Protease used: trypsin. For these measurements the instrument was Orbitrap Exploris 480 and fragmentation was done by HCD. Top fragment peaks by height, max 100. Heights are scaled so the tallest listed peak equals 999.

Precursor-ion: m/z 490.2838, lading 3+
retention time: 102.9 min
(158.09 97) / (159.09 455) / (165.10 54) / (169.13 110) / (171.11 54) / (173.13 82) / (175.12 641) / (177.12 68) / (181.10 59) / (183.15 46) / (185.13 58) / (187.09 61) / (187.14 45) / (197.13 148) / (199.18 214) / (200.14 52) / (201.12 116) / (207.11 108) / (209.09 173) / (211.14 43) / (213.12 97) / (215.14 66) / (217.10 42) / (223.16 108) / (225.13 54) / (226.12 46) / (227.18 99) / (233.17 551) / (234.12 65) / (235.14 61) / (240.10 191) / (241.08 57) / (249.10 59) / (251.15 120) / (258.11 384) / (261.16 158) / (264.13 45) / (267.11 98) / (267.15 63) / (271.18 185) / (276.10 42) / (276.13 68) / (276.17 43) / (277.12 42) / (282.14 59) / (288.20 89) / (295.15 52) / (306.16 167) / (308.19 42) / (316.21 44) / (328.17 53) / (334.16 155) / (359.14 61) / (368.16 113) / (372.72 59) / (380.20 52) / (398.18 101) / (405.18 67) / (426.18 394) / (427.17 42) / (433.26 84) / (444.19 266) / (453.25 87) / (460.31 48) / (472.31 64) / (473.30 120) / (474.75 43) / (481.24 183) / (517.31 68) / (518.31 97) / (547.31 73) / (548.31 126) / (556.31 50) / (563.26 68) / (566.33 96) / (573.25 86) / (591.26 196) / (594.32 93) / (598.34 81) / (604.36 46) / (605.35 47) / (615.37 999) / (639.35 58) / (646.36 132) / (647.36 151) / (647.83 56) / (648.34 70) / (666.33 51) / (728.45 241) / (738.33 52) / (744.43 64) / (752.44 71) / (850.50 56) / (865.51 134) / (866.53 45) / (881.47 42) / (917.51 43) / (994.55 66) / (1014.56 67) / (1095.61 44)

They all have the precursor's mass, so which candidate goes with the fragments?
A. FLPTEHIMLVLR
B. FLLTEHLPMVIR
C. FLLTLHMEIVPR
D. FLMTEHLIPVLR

It is B, FLLTEHLPMVIR. b and y ions with a match: 4 for A, 12 for B, 6 for C and 3 for D.

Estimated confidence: almost certain, 99%
Interpreted peaks:
175.12	y1
288.20	y2
518.31	y4
615.37	y5
308.19	y5 2+
728.45	y6
865.51	y7
433.26	y7 2+
994.55	y8
1095.61	y9
548.31	y9 2+
261.16	b2
158.09	y1-NH3
271.18	y2-NH3
251.15	y4-NH3 2+
598.34	y5-NH3
233.17	a2
328.17	internal PMV
368.16	internal TEH
380.20	internal EHL